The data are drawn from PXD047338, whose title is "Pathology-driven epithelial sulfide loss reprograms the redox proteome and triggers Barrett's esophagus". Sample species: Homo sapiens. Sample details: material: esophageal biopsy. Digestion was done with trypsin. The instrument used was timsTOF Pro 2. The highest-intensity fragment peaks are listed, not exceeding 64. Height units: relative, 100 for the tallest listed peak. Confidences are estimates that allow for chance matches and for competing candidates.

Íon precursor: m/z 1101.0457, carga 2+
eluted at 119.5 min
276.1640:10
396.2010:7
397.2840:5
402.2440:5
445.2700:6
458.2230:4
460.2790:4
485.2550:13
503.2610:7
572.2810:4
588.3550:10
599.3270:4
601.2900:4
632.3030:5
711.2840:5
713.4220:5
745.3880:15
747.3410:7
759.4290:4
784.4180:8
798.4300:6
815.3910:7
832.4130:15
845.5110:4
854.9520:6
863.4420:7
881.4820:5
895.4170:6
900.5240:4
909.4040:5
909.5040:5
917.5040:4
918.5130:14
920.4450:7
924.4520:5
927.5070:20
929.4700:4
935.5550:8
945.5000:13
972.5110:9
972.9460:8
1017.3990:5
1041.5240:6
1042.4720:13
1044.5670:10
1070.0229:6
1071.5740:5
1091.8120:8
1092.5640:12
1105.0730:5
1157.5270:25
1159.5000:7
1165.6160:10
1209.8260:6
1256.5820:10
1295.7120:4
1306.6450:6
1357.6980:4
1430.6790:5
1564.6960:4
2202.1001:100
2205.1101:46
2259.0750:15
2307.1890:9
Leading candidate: IFNQLESIVDFNM[+15.9949]SSALTR (0.90)
PTMs: oxidation on M13; Elemental formula: C96H153N25O32S; Theoretical neutral mass: 2200.0834 Da; Explained intensity: 30%; Bond coverage: 9 of 18; Protein: Zinc finger FYVE domain-containing protein 16 (ZFYVE16, Q7Z3T8); Location: 232-250; Stretches of unproven order: I1-Q4, L5-E6, N12-S15, A16-L17, T18-R19
Matched peaks: y10 = 1157.5270, b8-H2O = 927.5070, b7 = 832.4130, b6 = 745.3880, b4-H2O = 485.2550, b8 = 945.5000, y9 = 1042.4720, b9 = 1044.5670, y2 = 276.1640, y11 = 1256.5820, b4 = 503.2610, b7-NH3 = 815.3910, b11 = 1306.6450, y8 = 895.4170, int(QLES) = 458.2230, y4 = 460.2790, b5-NH3 = 599.3270, a8 = 917.5040